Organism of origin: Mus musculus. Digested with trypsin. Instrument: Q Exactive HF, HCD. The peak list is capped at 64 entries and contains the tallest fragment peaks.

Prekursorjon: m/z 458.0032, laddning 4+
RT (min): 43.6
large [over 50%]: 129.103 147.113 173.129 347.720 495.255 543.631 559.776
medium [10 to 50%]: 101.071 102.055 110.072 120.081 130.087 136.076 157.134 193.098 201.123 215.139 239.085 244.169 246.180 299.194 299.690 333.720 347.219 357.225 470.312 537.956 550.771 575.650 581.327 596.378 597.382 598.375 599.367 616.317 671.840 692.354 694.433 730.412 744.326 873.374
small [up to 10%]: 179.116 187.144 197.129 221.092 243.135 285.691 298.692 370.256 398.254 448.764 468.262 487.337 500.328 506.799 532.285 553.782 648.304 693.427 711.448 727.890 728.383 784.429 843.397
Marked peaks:
147.113	y1
246.180	y2
495.255	y8++
559.776	y9++
616.317	y10++
543.631	y13+++
581.327	y14+++
201.123	b2
357.225	b3
179.116	b3++
470.312	b4
598.375	b5
299.690	b5++
711.448	b6
129.103	y1-H2O
130.087	y1-NH3
550.771	y9-H2O++
671.840	y11-NH3++
727.890	y12-H2O++
728.383	y12-NH3++
694.433	b6-NH3
347.219	b6-H2O++
347.720	b6-NH3++
173.129	a2
215.139	int. LE-CO
243.135	int. LE
398.254	int. RLQ
101.071	imm. Q
102.055	imm. E
Candidate peptides:
#1 SLRLQLESEREQNVK: confident, 99%
PTMs: none; Chemical formula: C76H133N25O27; Matched intensity: 64%; Cleavages seen: 9 of 14; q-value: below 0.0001; Protein match: Transport and Golgi organization protein 1 homolog (Mia3, Q8BI84); Location: 1312-1326; Protein's organism: Mus musculus; Stretches of unproven order: S8-N13